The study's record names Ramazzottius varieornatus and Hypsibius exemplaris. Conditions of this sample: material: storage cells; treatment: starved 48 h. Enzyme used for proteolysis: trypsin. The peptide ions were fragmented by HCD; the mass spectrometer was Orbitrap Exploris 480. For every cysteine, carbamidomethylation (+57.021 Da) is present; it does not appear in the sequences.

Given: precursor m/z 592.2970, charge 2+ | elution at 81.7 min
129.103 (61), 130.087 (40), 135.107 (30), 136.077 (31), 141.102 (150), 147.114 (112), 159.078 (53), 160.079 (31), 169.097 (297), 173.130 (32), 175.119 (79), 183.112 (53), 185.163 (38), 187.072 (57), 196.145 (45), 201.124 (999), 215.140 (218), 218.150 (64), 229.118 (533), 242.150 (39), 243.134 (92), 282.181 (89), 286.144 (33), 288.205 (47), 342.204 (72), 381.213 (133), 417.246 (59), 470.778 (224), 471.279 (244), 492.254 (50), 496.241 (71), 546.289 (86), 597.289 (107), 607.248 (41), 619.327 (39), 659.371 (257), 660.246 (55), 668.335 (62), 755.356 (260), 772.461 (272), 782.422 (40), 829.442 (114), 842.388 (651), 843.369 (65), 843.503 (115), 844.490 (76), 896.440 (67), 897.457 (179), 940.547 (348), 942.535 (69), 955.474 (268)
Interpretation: DLLSSATDYAK 0.99
Formula: C51H82N12O20 | Monoisotopic mass: 1182.5768 Da | Precursor mass error: +2.2 ppm | Explained intensity: 49% | Protein: UBX domain-containing protein 4 (RvY_10363-1, A0A1D1VCH9) | Neutral mass: 1182.579 Da
Peak labels:
129.103	y1-H2O+
130.087	y1-NH3+
136.077	imm. Y
147.114	y1+
159.078	SA internal
201.124	a2+
218.150	y2+
229.118	b2+
342.204	b3+
381.213	y3+
496.241	y4+
597.289	y5+
668.335	y6+
755.356	y7+
842.388	y8+
955.474	y9+